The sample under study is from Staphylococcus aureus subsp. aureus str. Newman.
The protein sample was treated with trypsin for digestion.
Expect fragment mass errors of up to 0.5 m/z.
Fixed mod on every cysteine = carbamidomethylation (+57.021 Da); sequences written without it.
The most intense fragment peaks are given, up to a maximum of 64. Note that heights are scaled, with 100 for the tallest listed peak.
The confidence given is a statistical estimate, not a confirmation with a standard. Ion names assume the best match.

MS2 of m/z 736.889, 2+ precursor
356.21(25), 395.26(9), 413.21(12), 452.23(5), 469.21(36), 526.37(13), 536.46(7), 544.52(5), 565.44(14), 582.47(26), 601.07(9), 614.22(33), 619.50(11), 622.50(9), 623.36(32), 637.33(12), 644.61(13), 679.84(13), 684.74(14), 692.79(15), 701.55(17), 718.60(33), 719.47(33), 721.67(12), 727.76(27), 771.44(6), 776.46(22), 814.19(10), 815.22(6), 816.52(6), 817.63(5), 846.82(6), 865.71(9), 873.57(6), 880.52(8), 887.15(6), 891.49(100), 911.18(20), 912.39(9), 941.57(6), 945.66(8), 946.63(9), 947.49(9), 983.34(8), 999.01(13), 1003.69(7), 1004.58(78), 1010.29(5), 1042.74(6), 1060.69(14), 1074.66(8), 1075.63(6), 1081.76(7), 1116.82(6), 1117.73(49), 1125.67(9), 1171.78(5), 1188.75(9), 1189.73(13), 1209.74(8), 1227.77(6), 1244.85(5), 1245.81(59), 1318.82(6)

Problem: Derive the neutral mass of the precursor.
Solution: With 1.00728 as the proton mass, (m/z − 1.00728) × 2 = 1471.763 Da.

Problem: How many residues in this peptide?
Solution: 12 amino acid residues.

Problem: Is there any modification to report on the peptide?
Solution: Yes. Reportable: a heavy SILAC label on K12.

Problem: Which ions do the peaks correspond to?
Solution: y3 +EEK(+8) (413.21), y4 +L (526.37), y6 +SY (776.46), y7 +D (891.49), y8 +I (1004.58), y9 +L (1117.73), y10 +Q (1245.81), y10++ (623.36), b3 +NIQ (356.21), b4 +L (469.21), b5 +I (582.47), b8 +DSY (947.49), b9 +L (1060.69), b10 +E (1189.73), b11 +E (1318.82), y3-H2O (395.26), y7-H2O (873.57), y10-H2O (1227.77), b4-NH3 (452.23), b5-NH3 (565.44), b9-H2O (1042.74), b10-H2O (1171.78), parent-H2O++ (727.76)

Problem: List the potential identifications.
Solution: NIQLIDSYLEEK(+8) (0.99)

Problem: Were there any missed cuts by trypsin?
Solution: No, none.

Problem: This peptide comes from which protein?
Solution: Uncharacterized protein (NWMN_2285, A0A0H3KA90), residues 36 to 47.